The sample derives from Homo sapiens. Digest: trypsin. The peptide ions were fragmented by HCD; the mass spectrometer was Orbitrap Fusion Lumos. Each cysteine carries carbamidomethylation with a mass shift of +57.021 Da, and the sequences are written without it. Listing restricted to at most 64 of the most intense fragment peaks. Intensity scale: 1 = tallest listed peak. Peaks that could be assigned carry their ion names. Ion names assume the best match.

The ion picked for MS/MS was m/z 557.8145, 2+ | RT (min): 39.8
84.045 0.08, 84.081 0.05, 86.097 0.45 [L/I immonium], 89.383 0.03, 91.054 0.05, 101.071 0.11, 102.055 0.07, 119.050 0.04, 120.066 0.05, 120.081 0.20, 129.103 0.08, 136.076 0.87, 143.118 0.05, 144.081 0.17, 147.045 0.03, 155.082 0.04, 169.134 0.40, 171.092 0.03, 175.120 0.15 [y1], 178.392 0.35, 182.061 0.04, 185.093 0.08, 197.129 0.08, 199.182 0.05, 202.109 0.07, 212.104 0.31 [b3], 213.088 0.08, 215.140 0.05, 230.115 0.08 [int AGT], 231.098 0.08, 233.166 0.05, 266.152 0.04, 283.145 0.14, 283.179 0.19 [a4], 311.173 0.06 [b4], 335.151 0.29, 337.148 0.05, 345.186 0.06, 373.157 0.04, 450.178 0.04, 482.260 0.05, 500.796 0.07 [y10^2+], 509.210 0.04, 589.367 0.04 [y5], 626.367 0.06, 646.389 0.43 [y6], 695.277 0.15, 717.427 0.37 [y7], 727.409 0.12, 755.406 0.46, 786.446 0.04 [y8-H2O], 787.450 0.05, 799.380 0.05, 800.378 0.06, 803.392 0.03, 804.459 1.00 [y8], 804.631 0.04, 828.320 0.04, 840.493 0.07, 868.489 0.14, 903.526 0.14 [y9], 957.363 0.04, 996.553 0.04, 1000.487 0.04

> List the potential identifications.
1) GGPVSAGTSILR [99%]

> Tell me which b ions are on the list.
b3 and b4.

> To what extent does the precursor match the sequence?
The computed m/z is 557.8144; the error is therefore +0.2 ppm.